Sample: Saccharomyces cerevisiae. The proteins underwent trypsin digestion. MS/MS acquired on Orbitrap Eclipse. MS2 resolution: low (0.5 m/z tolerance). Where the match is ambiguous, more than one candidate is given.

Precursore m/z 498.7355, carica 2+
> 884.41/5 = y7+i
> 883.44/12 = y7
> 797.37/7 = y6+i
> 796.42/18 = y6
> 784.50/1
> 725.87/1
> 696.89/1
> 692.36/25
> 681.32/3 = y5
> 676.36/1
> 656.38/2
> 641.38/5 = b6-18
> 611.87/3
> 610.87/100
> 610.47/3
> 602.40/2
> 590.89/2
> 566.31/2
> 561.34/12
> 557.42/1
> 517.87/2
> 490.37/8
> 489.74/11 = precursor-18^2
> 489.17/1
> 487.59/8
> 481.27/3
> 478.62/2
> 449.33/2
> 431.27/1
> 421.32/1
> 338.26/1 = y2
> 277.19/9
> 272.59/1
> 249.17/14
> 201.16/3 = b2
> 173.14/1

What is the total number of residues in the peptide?
Peptide length = 8 residues.

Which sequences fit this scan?
ISDDDLYR
Estimated probability: 0.99